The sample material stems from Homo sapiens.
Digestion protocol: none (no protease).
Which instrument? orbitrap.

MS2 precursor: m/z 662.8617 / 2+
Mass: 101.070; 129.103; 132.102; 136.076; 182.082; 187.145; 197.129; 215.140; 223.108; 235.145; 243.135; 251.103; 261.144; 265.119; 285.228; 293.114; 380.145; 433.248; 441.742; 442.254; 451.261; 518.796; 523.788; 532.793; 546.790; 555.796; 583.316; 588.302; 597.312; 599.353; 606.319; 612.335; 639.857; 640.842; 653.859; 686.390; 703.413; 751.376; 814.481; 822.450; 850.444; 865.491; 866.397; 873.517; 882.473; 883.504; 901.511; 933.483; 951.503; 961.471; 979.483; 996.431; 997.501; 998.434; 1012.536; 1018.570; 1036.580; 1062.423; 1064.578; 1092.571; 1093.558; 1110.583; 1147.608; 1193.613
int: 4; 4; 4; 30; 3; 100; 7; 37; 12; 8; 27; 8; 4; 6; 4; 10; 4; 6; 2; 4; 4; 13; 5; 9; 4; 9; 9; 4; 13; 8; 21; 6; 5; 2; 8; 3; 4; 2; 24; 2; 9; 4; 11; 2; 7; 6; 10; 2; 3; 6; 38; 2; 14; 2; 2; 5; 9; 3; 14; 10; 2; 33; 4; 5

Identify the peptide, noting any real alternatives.
#1 TLLDRSKSYEL (99%)

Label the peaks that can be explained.
y1 = 132.102; imm(Y) = 136.076; a2 = 187.145; b2-H2O = 197.129; b2 = 215.140; int. SY-CO = 223.108; y2-H2O = 243.135; int. SY = 251.103; y2 = 261.144; int. YE-CO = 265.119; int. YE = 293.114; int. SYE = 380.145; y7++ = 441.742; b8-H2O++ = 442.254; b8++ = 451.261; b9-H2O++ = 523.788; b9++ = 532.793; y9-H2O++ = 546.790; y9++ = 555.796; b10-H2O++ = 588.302; b10++ = 597.312; b5 = 599.353; y10++ = 612.335; precursor-H2O++ = 653.859; b6 = 686.390; b7 = 814.481; a8 = 873.517; y7 = 882.473; b8-H2O = 883.504; b8 = 901.511; y8-H2O = 979.483; y8 = 997.501; a9 = 1036.580; b9 = 1064.578; y9-H2O = 1092.571; y9-NH3 = 1093.558; y9 = 1110.583; b10 = 1193.613

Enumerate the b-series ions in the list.
b2, b5, b6, b7, b8, b9 and b10.

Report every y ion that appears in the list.
y1, y2, y7, y8, y9 and y10.